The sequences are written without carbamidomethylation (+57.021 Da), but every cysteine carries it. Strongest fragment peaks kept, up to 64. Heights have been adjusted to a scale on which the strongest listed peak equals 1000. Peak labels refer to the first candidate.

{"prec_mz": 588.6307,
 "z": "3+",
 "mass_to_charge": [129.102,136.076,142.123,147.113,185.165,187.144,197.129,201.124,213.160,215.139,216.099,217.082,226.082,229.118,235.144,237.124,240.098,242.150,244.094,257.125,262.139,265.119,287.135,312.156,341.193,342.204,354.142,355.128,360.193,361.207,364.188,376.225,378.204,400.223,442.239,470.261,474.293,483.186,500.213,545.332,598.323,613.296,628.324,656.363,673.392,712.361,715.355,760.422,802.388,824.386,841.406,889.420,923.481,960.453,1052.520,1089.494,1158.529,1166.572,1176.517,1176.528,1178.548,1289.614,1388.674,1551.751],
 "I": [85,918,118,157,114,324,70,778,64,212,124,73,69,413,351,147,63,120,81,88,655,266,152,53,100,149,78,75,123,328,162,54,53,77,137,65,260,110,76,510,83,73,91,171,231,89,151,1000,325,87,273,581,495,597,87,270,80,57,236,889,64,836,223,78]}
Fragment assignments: {"147.113": "y1 +K", "262.139": "y2 +D", "361.207": "y3 +V", "474.293": "y4 +L", "545.332": "y5 +A", "673.392": "y6 +Q", "760.422": "y7 +S", "923.481": "y8 +Y", "1052.520": "y9 +E", "1166.572": "y10 +N", "229.118": "b2 +DL", "342.204": "b3 +I", "470.261": "b4 +Q", "598.323": "b5 +Q", "712.361": "b6 +N", "841.406": "b7 +E", "129.102": "y1-H2O", "656.363": "y6-NH3", "824.386": "b7-NH3", "201.124": "a2", "185.165": "internal LV-CO", "213.160": "internal LV", "216.099": "internal SQ", "226.082": "internal NE-H2O", "242.150": "internal IQ", "244.094": "internal NE", "257.125": "internal QQ", "287.135": "internal SQA", "400.223": "internal SQAL", "500.213": "internal QQNE", "136.076": "Imm-Y"}
Candidate sequences:
1) DLIQQNEYSQALVDK [secure]
PTMs: none
Chemical formula: C76H122N20O28
Bonds covered: 13 of 14
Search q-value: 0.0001
Protein: Ribosome-binding protein 1-like isoform X1 (LOC113504836, A0A7E5WSG9)
Location: 804-818
Organism: Trichoplusia ni
Neutral mass: 1762.870 Da
Order not fixed by the main ion series: D1-L2

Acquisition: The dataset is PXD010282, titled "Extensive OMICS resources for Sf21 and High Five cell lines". The study's record names Spodoptera frugiperda and Trichoplusia ni. Digestion enzyme: trypsin. Fragment peaks have been charge-reduced to 1+ wherever their charge could be determined.